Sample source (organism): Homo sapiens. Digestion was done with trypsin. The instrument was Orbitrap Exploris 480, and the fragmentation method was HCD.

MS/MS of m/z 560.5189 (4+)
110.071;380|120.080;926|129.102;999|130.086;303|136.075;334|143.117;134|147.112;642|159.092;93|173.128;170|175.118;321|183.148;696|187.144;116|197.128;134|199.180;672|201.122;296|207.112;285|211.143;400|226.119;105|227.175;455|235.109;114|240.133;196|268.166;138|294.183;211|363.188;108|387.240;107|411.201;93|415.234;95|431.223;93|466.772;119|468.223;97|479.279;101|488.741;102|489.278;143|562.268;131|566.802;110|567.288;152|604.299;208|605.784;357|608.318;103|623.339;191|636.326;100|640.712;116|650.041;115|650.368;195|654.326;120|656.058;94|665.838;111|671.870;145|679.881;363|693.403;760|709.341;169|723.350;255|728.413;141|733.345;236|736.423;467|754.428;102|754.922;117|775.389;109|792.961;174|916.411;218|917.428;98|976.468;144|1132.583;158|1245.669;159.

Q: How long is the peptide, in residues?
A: It contains 20 residues.

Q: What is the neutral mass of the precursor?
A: Mass (neutral) 2238.046 Da, computed as (m/z − 1.00728) × 4.

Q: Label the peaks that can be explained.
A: 110.07: immonium H, 120.08: immonium F, 175.12: y1, 411.20: b4, 431.22: y7²⁺, 468.22: b5, 488.74: y8²⁺, 489.28: y4, 562.27: y9²⁺, 567.29: b6, 604.30: y5, 605.78: y10²⁺, 654.33: b7, 733.35: y6, 916.41: b9, 976.47: y8

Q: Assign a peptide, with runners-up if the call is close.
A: SSVHGVSFDISFDKEDSVQR
P(correct): 99%

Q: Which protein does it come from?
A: Calmodulin-regulated spectrin-associated protein 2 (CAMSAP2, Q08AD1), residues 433 to 452.

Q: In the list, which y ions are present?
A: y1, y4, y5, y6, y7, y8, y9 and y10.

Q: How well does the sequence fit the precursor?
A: Against the calculated m/z of 560.5211, the error is -3.9 ppm.

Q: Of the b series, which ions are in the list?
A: b4, b5, b6, b7 and b9.